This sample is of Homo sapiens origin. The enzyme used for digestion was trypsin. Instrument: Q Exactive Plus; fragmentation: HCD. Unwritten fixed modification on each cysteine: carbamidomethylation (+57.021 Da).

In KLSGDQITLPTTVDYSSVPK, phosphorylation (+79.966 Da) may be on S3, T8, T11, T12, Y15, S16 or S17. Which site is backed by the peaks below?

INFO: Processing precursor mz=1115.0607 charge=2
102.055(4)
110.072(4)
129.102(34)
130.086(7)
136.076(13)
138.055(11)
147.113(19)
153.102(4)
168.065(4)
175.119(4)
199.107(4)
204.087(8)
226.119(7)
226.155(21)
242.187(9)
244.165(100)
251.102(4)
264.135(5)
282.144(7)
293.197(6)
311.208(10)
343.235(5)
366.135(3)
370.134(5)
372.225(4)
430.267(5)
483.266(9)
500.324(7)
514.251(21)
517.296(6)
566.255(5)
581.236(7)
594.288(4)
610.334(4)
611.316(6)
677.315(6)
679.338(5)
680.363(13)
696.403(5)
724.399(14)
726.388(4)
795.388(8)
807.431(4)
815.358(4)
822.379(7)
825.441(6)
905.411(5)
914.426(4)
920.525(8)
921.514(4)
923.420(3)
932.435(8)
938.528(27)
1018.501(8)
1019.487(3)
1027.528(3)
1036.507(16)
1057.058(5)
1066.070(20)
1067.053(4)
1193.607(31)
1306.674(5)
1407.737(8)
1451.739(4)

Position of the modification: S3. Written out: KLS[Phospho]GDQITLPTTVDYSSVPK. Putting the modification on S3 matches b5 at 581.236, b7 at 822.379 and y13 at 1407.737; putting it on T8 does not. Fits S3, not T11: b9 at 1036.507, y11 at 1193.607 and y13 at 1407.737. Judged by b9 at 1036.507, y11 at 1193.607 and y13 at 1407.737, the fit is to S3 and not to T12.

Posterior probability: 99%
Peaks accounted for:
y1-H2O: 129.102
y1-NH3: 130.086
imm Y: 136.076
y1: 147.113
internal PT: 199.107
y2-H2O: 226.155
b2: 242.187
y2: 244.165
internal YS: 251.102
b3-H3PO4: 311.208
y3: 343.235
y4: 430.267
internal PTTVD: 514.251
y5: 517.296
b5: 581.236
b6-H3PO4: 611.316
internal PTTVDY: 677.315
y6: 680.363
b7-H3PO4: 724.399
b14-H3PO4++: 726.388
y7: 795.388
b7: 822.379
b8-H3PO4: 825.441
b8-H2O: 905.411
b8: 923.420
b9-H3PO4: 938.528
b9-H2O: 1018.501
b9-NH3: 1019.487
b9: 1036.507
precursor-H3PO4++: 1066.070
y11: 1193.607
y13: 1407.737